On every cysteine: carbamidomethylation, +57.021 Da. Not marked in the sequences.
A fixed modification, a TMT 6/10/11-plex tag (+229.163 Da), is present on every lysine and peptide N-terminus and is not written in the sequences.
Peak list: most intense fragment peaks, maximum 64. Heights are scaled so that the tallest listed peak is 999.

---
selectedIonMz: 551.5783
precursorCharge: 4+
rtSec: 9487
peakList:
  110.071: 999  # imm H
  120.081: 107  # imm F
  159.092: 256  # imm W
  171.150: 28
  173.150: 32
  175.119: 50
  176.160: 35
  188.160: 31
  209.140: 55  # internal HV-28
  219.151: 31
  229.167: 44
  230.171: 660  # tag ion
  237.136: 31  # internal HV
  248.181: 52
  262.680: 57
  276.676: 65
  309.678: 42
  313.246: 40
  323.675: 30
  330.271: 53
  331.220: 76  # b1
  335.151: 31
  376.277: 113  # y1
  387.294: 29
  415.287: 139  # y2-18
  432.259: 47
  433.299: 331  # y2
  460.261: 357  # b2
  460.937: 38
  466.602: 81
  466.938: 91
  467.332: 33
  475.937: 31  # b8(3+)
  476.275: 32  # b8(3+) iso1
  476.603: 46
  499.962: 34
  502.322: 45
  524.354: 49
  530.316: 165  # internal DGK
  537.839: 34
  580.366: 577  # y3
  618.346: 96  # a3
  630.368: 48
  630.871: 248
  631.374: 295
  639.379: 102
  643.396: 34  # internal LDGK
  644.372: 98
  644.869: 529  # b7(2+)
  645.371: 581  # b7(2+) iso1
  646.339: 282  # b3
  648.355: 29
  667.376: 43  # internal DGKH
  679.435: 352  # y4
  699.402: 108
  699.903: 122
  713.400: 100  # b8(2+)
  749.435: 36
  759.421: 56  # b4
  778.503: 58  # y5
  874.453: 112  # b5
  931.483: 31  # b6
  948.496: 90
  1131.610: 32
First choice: TEWLDGKHVVFGK (confident)
PTMs: only the fixed ones; Elemental formula: C95[13C]12H166N21[15N]3O25; Calculated monoisotopic mass: 2202.2770 Da; Intensity explained: 72%; Bond coverage: 12 of 12; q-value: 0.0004; Protein's organism: Mus musculus; Neutral mass: 2202.284 Da; Residues whose order the peaks leave open: none

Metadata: This one is from Mus musculus. The sample: strain: C3H/10T1/2; material: cell lysate; extract: 4xS1m aptamer RNA pulldown, RNase A eluate. Protease: trypsin. MS2 spectra: HCD, acquired on LTQ Orbitrap Elite.